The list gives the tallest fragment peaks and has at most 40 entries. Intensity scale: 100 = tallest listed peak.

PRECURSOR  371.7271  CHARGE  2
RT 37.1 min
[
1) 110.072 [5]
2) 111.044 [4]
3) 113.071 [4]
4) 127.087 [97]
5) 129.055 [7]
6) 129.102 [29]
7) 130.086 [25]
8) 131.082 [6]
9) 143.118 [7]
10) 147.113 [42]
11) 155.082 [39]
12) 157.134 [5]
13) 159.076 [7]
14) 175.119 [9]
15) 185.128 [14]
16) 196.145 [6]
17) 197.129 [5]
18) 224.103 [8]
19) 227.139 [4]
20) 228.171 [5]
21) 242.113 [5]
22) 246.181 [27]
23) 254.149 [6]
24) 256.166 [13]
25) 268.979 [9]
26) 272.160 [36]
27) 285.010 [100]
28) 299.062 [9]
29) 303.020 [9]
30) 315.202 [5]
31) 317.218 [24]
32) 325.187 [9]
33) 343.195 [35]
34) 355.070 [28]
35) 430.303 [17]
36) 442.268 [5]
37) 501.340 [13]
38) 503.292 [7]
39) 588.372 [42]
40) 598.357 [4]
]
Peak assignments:
147.11 y1 +K
246.18 y2 +V
317.22 y3 +A
430.30 y4 +L
501.34 y5 +A
588.37 y6 +S
155.08 b2 +GP
242.11 b3 +S
129.10 y1-H2O
130.09 y1-NH3
228.17 y2-H2O
224.10 b3-H2O
127.09 a2
131.08 internal SA-CO
157.13 internal AL-CO
159.08 internal SA
185.13 internal AL
254.15 internal SAL-H2O
256.17 internal ALA
272.16 internal SAL
343.20 internal SALA
Candidates:
  GPSALAVK, probability 0.99
Mods: none
Chemical formula: C33H59N9O10
Mass error: +1.6 ppm
Share of listed intensity explained: 68%
Cleavages seen: 6 of 7
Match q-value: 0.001
Measured neutral mass: 741.440 Da
Cleavage: one end was not made by the enzyme

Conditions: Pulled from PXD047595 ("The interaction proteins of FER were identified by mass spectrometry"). Origin (species): Arabidopsis thaliana. Protease used: trypsin. The spectra come from Q Exactive Plus, and fragmentation was by HCD.